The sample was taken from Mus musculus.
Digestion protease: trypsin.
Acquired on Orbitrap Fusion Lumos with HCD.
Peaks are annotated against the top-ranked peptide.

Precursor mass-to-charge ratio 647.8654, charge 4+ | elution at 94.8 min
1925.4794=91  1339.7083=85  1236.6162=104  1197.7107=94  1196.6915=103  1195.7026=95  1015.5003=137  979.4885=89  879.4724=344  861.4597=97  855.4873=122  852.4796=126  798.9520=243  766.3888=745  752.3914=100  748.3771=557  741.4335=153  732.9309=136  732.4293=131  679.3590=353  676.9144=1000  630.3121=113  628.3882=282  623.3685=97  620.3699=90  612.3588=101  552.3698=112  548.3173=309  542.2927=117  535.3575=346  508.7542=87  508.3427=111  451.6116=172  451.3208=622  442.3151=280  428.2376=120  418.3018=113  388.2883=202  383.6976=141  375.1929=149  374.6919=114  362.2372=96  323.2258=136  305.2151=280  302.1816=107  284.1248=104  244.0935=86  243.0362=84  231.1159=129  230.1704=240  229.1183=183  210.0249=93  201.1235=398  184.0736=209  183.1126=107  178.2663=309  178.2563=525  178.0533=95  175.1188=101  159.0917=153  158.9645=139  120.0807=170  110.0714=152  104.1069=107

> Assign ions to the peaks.
451.32 [y1 +K[TMTpro]]; 442.32 [y2²⁺ +K[TMTpro]]; 535.36 [y3²⁺ +W]; 628.39 [y5²⁺ +GE]; 676.91 [y6²⁺ +P]; 451.61 [y6³⁺]; 741.43 [y7²⁺ +E]; 798.95 [y8²⁺ +D]; 855.49 [y9²⁺ +L]; 362.24 [b1 +[TMTpro]-G]; 548.32 [b2 +W]; 679.36 [b3 +M]; 766.39 [b4 +S]; 879.47 [b5 +I]; 1236.62 [b8 +LDE]; 732.43 [y7-H2O²⁺]; 732.93 [y7-NH3²⁺]; 748.38 [b4-H2O]; 861.46 [b5-H2O]; 183.11 [int SI-H2O]; 201.12 [int SI]; 229.12 [int LD]; 284.12 [int EPG]; 159.09 [W immonium]; 305.22 [cleaved tag]

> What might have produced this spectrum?
1. [TMTpro]-GWMSILDEPGEWK[TMTpro]K[TMTpro] (0.99)

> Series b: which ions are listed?
b1, b2, b3, b4, b5 and b8.

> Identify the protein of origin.
TRIO and F-actin-binding protein (Triobp, Q99KW3), residues 1445 to 1458.

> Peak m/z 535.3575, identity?
m/z 535.3575 corresponds to y3²⁺, i.e. the last 3 residues (WKK), charge 2+.

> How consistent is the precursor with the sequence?
The theoretical m/z is 647.8645, which gives an error of +1.3 ppm.